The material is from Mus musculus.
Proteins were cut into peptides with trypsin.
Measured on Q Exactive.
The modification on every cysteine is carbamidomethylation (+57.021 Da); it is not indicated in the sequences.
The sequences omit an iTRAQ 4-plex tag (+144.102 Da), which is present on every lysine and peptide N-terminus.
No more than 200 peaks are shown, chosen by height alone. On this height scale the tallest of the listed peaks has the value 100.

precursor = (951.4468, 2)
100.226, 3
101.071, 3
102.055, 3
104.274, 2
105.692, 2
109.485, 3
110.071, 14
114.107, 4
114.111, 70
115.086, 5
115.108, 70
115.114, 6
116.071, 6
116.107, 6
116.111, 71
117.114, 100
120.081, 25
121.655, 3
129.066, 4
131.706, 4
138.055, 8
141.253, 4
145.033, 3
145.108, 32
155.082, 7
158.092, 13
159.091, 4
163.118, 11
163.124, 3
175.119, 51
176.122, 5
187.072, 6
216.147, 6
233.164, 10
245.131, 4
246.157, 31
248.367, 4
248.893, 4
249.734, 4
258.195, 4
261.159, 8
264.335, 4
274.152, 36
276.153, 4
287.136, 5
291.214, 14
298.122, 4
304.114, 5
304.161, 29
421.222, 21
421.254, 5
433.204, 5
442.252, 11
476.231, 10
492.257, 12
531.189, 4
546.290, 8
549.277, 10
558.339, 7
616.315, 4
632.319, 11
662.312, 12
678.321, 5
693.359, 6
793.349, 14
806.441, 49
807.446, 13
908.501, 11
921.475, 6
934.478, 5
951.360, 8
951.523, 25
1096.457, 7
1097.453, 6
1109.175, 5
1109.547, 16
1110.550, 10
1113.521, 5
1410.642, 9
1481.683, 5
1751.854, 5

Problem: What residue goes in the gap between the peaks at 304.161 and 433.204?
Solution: The gap is 129.043, which matches glutamate (E), residue mass 129.043.

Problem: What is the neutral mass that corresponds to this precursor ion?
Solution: Mass (neutral) 1900.879 Da, computed as (m/z − 1.00728) × 2.

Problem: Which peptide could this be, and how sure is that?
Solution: EFAGEDTSDLFLEER
Conf.: 99%

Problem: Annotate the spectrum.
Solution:
101.07,AG-CO internal
102.06,imm E
114.11,reporter ion
114.11,reporter ion
115.11,reporter ion
115.11,reporter ion
116.11,reporter ion
116.11,reporter ion
117.11,reporter ion
120.08,imm F
129.07,AG internal
145.11,whole tag
158.09,y1-NH3+
175.12,y1+
176.12,y1+ 13C
187.07,GE internal
233.16,LF-CO internal
246.16,a1+
261.16,LF internal
274.15,b1+
287.14,y2-NH3+
304.11,DTS internal
304.16,y2+
421.22,b2+
433.20,y3+
492.26,b3+
546.29,y4+
549.28,b4+
678.32,b5+
693.36,y5+
793.35,b6+
806.44,y6+
807.45,y6+ 13C
921.48,y7+
1096.46,b9+
1097.45,b9+ 13C
1109.55,y9+
1110.55,y9+ 13C
1410.64,y12+
1481.68,y13+

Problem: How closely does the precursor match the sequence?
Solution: Expected m/z 951.4479; deviation -1.2 ppm.

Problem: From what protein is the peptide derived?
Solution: Exportin-1 (Xpo1, Q6P5F9), residues 1024 to 1038.